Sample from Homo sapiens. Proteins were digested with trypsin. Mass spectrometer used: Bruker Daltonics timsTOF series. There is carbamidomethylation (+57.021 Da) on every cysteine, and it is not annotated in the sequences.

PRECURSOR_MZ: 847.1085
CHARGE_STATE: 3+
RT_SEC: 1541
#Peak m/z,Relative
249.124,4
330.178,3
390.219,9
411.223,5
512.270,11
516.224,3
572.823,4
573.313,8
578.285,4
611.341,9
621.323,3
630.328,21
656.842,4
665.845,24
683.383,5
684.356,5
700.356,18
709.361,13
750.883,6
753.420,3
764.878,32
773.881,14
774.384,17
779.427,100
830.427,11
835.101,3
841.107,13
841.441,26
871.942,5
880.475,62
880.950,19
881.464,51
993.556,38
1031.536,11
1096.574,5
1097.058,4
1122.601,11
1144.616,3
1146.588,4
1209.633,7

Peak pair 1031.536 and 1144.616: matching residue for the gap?
Observed 113.080, residue mass 113.084, matched to leucine or isoleucine (L/I).

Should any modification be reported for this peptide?
Modifications to report: none.

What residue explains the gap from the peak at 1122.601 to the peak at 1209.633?
gap=87.032; residue=serine (S); residue mass=87.032

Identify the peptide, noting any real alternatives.
FTVTEKPEVIDASELTPAVTTYK
Confidence: 99%
Competing matches: -

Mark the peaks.
411.223 is y3 +TYK, 512.270 is y4 +T, 611.341 is y5 +V, 779.427 is y7 +PA, 390.219 is y7^2, 880.475 is y8 +T, 993.556 is y9 +L, 1122.601 is y10 +E, 1209.633 is y11 +S, 1096.574 is y20^2, 249.124 is b2 +FT, 578.285 is b5 +VTE, 1031.536 is b9, 1144.616 is b10 +I, 630.328 is b11^2 +D, 665.845 is b12^2 +A, 709.361 is b13^2 +S, 773.881 is b14^2 +E, 830.427 is b15^2 +L, 880.950 is b16^2 +T, 330.178 is b3-H2O, 621.323 is b11-H2O^2, 656.842 is b12-H2O^2, 700.356 is b13-H2O^2, 764.878 is b14-H2O^2, 871.942 is b16-H2O^2, 841.107 is precursor-H2O^3, 841.441 is precursor-NH3^3, 774.384 is b14^2 13C

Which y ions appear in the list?
y3, y4, y5, y7, y8, y9, y10, y11 and y20.

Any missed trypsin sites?
None present.

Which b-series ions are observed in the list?
b2, b5, b9, b10, b11, b12, b13, b14, b15 and b16.